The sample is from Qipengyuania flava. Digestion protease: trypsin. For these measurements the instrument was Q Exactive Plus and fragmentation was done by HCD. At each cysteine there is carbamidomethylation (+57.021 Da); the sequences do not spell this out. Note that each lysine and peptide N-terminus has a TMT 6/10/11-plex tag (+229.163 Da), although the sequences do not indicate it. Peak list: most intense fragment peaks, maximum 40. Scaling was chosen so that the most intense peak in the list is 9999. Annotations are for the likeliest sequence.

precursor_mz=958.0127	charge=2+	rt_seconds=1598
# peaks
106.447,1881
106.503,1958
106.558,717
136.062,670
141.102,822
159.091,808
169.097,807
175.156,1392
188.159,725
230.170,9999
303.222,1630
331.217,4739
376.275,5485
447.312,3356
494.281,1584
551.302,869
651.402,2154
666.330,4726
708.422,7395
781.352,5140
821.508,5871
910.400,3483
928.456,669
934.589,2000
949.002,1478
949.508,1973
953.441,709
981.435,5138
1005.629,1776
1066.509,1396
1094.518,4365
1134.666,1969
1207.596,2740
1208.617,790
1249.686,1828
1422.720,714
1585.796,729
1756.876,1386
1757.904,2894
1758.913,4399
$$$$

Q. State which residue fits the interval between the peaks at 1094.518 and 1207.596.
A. The gap amounts to 113.078; the matching residue is leucine or isoleucine (L/I) at residue mass 113.084.

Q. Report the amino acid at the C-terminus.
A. K = lysine.

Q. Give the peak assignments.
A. [(230.170, "cleaved tag"), (303.222, "a1"), (331.217, "b1"), (376.275, "y1"), (447.312, "y2"), (494.281, "b2"), (551.302, "b3"), (651.402, "y4"), (666.330, "b4"), (708.422, "y5"), (781.352, "b5"), (821.508, "y6"), (910.400, "b6"), (934.589, "y7"), (949.002, "parent-H2O^2+"), (949.508, "parent-NH3^2+"), (953.441, "a7"), (981.435, "b7"), (1005.629, "y8"), (1094.518, "b8"), (1134.666, "y9"), (1207.596, "b9"), (1249.686, "y10")]

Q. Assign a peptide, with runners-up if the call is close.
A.
1) TYGDDEAILGGFAK - 99%